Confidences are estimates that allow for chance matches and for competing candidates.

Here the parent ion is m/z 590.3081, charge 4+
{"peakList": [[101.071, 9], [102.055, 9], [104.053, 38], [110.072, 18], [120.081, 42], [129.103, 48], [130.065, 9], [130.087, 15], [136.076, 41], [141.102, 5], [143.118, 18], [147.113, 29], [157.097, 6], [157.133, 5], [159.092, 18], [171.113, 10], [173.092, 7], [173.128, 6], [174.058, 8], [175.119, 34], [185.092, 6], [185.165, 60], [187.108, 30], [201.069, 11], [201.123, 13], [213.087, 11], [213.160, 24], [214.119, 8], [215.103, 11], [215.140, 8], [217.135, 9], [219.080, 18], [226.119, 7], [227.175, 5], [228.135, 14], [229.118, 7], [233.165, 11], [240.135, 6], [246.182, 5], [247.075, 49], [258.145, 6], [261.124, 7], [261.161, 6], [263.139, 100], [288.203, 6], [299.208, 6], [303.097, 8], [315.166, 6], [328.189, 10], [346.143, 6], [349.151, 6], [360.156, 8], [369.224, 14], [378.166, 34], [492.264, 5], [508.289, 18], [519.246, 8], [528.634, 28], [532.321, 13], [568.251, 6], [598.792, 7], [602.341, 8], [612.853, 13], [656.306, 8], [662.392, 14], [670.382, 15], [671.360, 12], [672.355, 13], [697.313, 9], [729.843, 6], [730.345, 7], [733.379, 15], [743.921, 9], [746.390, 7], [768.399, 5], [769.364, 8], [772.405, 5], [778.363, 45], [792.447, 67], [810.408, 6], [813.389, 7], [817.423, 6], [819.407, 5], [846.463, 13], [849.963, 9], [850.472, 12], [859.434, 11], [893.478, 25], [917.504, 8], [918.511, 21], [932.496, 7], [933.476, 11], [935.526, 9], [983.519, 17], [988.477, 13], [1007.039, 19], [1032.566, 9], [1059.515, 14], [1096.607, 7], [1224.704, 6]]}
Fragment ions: 175.119 [y1 +R], 602.341 [y5], 733.379 [y6 +M], 846.463 [y7 +L], 983.519 [y8 +H], 492.264 [y8++], 1096.607 [y9 +I], 1224.704 [y10 +K], 612.853 [y10++], 662.392 [y11++ +V], 743.921 [y12++ +Y], 792.447 [y13++ +P], 528.634 [y13+++], 849.963 [y14++ +D], 893.478 [y15++ +S], 1007.039 [y18++ +GGL], 247.075 [b2 +MD], 346.143 [b3 +V], 219.080 [a2], 214.119 [int(VGG)], 228.135 [int(GGL)], 240.135 [int(GLS-H2O)], 258.145 [int(GLS)], 315.166 [int(GGLS)], 101.071 [imm. Q], 104.053 [imm. M], 110.072 [imm. H], 136.076 [imm. Y], 850.472 [y14++ iso1]
Sequences that fit:
- MDVGGLSDPYVKIHLMQNGKR 99%
Modified residues: none | Molecular formula: C102H168N30O30S2 | Calculated monoisotopic mass: 2357.1984 Da | Error: +2.1 ppm | Share of listed intensity explained: 35% | Cleavages seen: 14 of 20 | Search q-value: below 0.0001 | Neutral mass: 2357.203 Da
Probably mixed in: LVPFDHAESTYGLYR [z=3] - 213.160 [b2], 508.289 [y4], 772.405 [y6], 859.434 [y7], 988.477 [y8], 1059.515 [y9]

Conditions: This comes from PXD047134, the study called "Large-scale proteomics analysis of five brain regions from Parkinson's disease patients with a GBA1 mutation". Sample origin: Homo sapiens. Recorded for this sample: material: brain tissue; clinical group: idiopathic Parkinson's disease. Enzyme used for proteolysis: trypsin. MS/MS on Q Exactive HF, fragmentation by HCD.